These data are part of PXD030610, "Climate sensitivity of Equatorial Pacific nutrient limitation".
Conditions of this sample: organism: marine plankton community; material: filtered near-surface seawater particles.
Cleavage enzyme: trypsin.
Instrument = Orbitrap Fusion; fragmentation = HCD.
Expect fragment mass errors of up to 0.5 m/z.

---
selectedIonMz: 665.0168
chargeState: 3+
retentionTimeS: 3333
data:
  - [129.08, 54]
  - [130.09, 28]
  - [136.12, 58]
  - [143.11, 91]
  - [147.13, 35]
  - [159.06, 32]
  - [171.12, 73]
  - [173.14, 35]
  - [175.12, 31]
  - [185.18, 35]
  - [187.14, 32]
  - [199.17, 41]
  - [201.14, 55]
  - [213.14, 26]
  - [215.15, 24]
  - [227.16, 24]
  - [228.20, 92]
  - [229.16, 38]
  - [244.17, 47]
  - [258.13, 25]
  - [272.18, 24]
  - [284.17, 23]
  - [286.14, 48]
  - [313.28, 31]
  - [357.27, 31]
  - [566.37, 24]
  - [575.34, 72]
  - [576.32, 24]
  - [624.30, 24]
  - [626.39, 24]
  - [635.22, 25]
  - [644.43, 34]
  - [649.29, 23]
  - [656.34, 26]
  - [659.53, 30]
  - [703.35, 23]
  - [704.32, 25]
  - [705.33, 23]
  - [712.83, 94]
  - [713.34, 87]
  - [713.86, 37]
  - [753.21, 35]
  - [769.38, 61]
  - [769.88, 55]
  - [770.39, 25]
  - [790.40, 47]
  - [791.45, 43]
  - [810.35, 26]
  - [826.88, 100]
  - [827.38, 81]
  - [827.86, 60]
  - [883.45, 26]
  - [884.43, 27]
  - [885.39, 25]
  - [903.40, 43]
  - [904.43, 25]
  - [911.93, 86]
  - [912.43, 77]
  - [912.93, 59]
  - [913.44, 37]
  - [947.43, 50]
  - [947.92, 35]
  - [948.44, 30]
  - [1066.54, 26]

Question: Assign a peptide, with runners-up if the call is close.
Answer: VAGLDLGADDYLSKPFSPK (confidence 99%)

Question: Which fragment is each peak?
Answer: 826.88 (y15++); 712.83 (y13++); 228.20 (b3); 143.11 (a2); 911.93 (y17++); 171.12 (b2); 575.34 (y5); 769.38 (y14++); 136.12 (Imm-Y); 129.08 (y1-H2O); 947.43 (y18++); 244.17 (y2); 790.40 (y7); 903.40 (y8); 147.13 (y1); 1066.54 (y9); 883.45 (y16++); 704.32 (y13-NH3++ or y13-H2O++); 904.43 (y8 isotope); 227.16 (y2-NH3); 626.39 (b7); 576.32 (y5 isotope); 649.29 (y11++); 703.35 (y6)

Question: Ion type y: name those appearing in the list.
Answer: y1, y2, y5, y6, y7, y8, y9, y11, y13, y14, y15, y16, y17 and y18.

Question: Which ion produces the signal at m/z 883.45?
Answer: The peak at m/z 883.45 belongs to y16++, i.e. the last 16 residues (LDLGADDYLSKPFSPK), charge 2+.

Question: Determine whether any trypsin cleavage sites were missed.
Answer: Missed sites: 0.